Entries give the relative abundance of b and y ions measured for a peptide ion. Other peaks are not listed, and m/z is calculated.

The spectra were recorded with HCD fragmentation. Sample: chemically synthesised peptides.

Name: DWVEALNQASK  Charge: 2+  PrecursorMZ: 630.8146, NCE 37
m/z 147.1128 intensité 13 y1
m/z 234.1448 intensité 12 y2
m/z 302.1135 intensité 100 b2
m/z 305.1819 intensité 13 y3
m/z 401.1819 intensité 9 b3
m/z 433.2405 intensité 12 y4
m/z 547.2834 intensité 28 y5
m/z 660.3675 intensité 16 y6
m/z 731.4046 intensité 35 y7
m/z 860.4472 intensité 40 y8
m/z 959.5156 intensité 27 y9

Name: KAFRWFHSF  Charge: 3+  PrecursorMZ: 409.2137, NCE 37
m/z 166.0863 intensité 100 y1
m/z 200.1394 intensité 1 b2
m/z 253.1183 intensité 35 y2
m/z 390.1772 intensité 8 y3
m/z 440.2166 intensité 1 y6++
m/z 503.3089 intensité 4 b4
m/z 537.2456 intensité 1 y4
m/z 549.2694 intensité 1 y8++
m/z 689.3882 intensité 3 b5
m/z 836.4566 intensité 4 b6
m/z 879.4260 intensité 3 y6

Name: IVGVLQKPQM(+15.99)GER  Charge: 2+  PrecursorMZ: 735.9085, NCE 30
m/z 175.1190 intensité 11 y1
m/z 213.1598 intensité 26 b2
m/z 270.1812 intensité 52 b3
m/z 304.1616 intensité 3 y2
m/z 369.2496 intensité 38 b4
m/z 431.2160 intensité 5 y7++
m/z 482.3337 intensité 12 b5
m/z 495.2453 intensité 3 y8++
m/z 551.7873 intensité 21 y9++
m/z 601.3215 intensité 11 y10++
m/z 610.3923 intensité 8 b6
m/z 629.8323 intensité 53 y11++
m/z 679.3665 intensité 24 y12++
m/z 733.3298 intensité 100 y6
m/z 738.4872 intensité 9 b7
m/z 861.4247 intensité 34 y7
m/z 989.4833 intensité 39 y8
m/z 1102.5674 intensité 44 y9
m/z 1258.6572 intensité 22 y11
m/z 1296.6980 intensité 4 b12

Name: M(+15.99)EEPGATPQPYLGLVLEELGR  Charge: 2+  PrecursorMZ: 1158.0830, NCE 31
m/z 175.1190 intensité 2 y1
m/z 232.1404 intensité 3 y2
m/z 277.0853 intensité 16 b2
m/z 406.1279 intensité 32 b3
m/z 474.2671 intensité 3 y4
m/z 603.3097 intensité 3 y5
m/z 631.2392 intensité 7 b6
m/z 679.8876 intensité 3 y12++
m/z 716.3937 intensité 9 y6
m/z 732.2869 intensité 16 b7
m/z 792.4432 intensité 4 y14++
m/z 815.4622 intensité 9 y7
m/z 842.9670 intensité 4 y15++
m/z 955.5227 intensité 39 y18++
m/z 985.5677 intensité 23 y9
m/z 1098.6517 intensité 8 y10
m/z 1358.7678 intensité 62 y12
m/z 1486.8264 intensité 8 y13
m/z 1583.8792 intensité 100 y14
m/z 1684.9269 intensité 18 y15
m/z 1910.0382 intensité 12 y18

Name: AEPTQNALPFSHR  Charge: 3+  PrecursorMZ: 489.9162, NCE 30
m/z 175.1190 intensité 7 y1
m/z 200.1086 intensité 1 y3++
m/z 201.0870 intensité 19 b2
m/z 312.1779 intensité 2 y2
m/z 322.1692 intensité 25 y5++
m/z 399.2099 intensité 9 y3
m/z 535.2805 intensité 2 y9++
m/z 546.2783 intensité 11 y4
m/z 585.8044 intensité 4 y10++
m/z 634.3307 intensité 26 y11++
m/z 641.2889 intensité 4 b6
m/z 643.3311 intensité 100 y5
m/z 712.3260 intensité 4 b7
m/z 756.4152 intensité 9 y6
m/z 827.4523 intensité 6 y7
m/z 941.4952 intensité 9 y8
m/z 1069.5537 intensité 5 y9
m/z 1170.6014 intensité 2 y10

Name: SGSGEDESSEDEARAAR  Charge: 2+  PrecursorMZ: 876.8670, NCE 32
m/z 175.1190 intensité 25 y1
m/z 289.1143 intensité 3 b4
m/z 317.1932 intensité 11 y3
m/z 544.3314 intensité 16 y5
m/z 546.2574 intensité 22 y10++
m/z 610.7787 intensité 100 y11++
m/z 662.2264 intensité 5 b7
m/z 668.2922 intensité 19 y12++
m/z 673.3740 intensité 45 y6
m/z 788.4009 intensité 8 y7
m/z 804.8403 intensité 12 y15++
m/z 1080.3600 intensité 13 b11
m/z 1578.6150 intensité 5 b16

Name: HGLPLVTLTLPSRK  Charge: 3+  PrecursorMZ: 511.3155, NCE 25
m/z 147.1128 intensité 1 y1
m/z 195.0876 intensité 3 b2
m/z 203.1159 intensité 1 b4++
m/z 244.1530 intensité 6 y4++
m/z 259.6579 intensité 1 b5++
m/z 300.6950 intensité 6 y5++
m/z 303.2139 intensité 1 y2
m/z 308.1717 intensité 6 b3
m/z 309.1921 intensité 5 b6++
m/z 351.2189 intensité 12 y6++
m/z 359.7159 intensité 16 b7++
m/z 390.2459 intensité 1 y3
m/z 405.2245 intensité 1 b4
m/z 407.7609 intensité 15 y7++
m/z 416.2580 intensité 8 b8++
m/z 458.2847 intensité 29 y8++
m/z 466.7818 intensité 23 b9++
m/z 487.2987 intensité 100 y4
m/z 507.8189 intensité 3 y9++
m/z 518.3085 intensité 23 b5
m/z 523.3239 intensité 1 b10++
m/z 600.3828 intensité 25 y5
m/z 612.8873 intensité 7 y11++
m/z 617.3770 intensité 29 b6
m/z 669.4294 intensité 2 y12++
m/z 693.4168 intensité 2 b13++
m/z 697.9401 intensité 9 y13++
m/z 701.4304 intensité 55 y6
m/z 718.4246 intensité 22 b7
m/z 814.5145 intensité 11 y7
m/z 831.5087 intensité 7 b8
m/z 915.5622 intensité 15 y8
m/z 932.5564 intensité 8 b9
m/z 1014.6306 intensité 1 y9
m/z 1045.6405 intensité 1 b10

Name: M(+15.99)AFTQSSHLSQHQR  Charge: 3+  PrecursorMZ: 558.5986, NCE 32
m/z 175.1190 intensité 9 y1
m/z 219.0798 intensité 30 b2
m/z 220.6219 intensité 1 y3++
m/z 303.1775 intensité 8 y2
m/z 328.1672 intensité 2 y5++
m/z 366.1482 intensité 18 b3
m/z 384.7092 intensité 5 y6++
m/z 440.2365 intensité 12 y3
m/z 453.2386 intensité 15 y7++
m/z 453.6924 intensité 1 b8++
m/z 467.1959 intensité 1 b4
m/z 496.7547 intensité 11 y8++
m/z 540.2707 intensité 30 y9++
m/z 553.7504 intensité 1 b10++
m/z 568.2950 intensité 10 y4
m/z 604.3000 intensité 19 y10++
m/z 654.8238 intensité 85 y11++
m/z 655.3270 intensité 100 y5
m/z 728.3580 intensité 82 y12++
m/z 763.8766 intensité 27 y13++
m/z 768.4111 intensité 25 y6
m/z 905.4700 intensité 10 y7
m/z 992.5021 intensité 5 y8
m/z 1079.5341 intensité 9 y9
m/z 1207.5927 intensité 2 y10
m/z 1234.5521 intensité 1 b11
m/z 1308.6404 intensité 1 y11

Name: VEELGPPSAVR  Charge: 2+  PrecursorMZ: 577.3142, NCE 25
m/z 175.1190 intensité 4 y1
m/z 229.1183 intensité 49 b2
m/z 265.1583 intensité 1 y5++
m/z 274.1874 intensité 2 y2
m/z 313.6847 intensité 13 y6++
m/z 342.1954 intensité 7 y7++
m/z 345.2245 intensité 2 y3
m/z 358.1609 intensité 51 b3
m/z 398.7374 intensité 2 y8++
m/z 432.2565 intensité 3 y4
m/z 463.2587 intensité 4 y9++
m/z 471.2449 intensité 14 b4
m/z 527.7800 intensité 3 y10++
m/z 528.2664 intensité 14 b5
m/z 529.3093 intensité 8 y5
m/z 625.3192 intensité 1 b6
m/z 626.3621 intensité 76 y6
m/z 683.3835 intensité 100 y7
m/z 722.3719 intensité 1 b7
m/z 796.4676 intensité 30 y8
m/z 809.4039 intensité 1 b8
m/z 880.4411 intensité 1 b9
m/z 925.5101 intensité 31 y9
m/z 979.5095 intensité 1 b10
m/z 1054.5527 intensité 2 y10

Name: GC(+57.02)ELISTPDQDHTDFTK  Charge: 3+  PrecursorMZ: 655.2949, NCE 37
m/z 147.1128 intensité 78 y1
m/z 218.0594 intensité 100 b2
m/z 248.1605 intensité 25 y2
m/z 347.1020 intensité 80 b3
m/z 395.2289 intensité 25 y3
m/z 432.1983 intensité 15 y7++
m/z 460.1860 intensité 15 b4
m/z 510.2558 intensité 19 y4
m/z 553.7411 intensité 16 y9++
m/z 602.2675 intensité 94 y10++
m/z 611.3035 intensité 18 y5
m/z 652.7913 intensité 11 y11++
m/z 748.3624 intensité 37 y6
m/z 863.3893 intensité 20 y7
m/z 973.4295 intensité 11 b9
m/z 991.4479 intensité 17 y8
m/z 1106.4749 intensité 27 y9
m/z 1203.5277 intensité 57 y10
m/z 1391.6074 intensité 11 y12

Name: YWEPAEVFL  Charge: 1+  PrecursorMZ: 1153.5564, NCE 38
m/z 279.1703 intensité 40 y2
m/z 350.1499 intensité 100 b2
m/z 479.1925 intensité 26 b3
m/z 576.2453 intensité 4 b4
m/z 647.2824 intensité 8 b5
m/z 675.3712 intensité 3 y6
m/z 776.3250 intensité 6 b6
m/z 875.3934 intensité 4 b7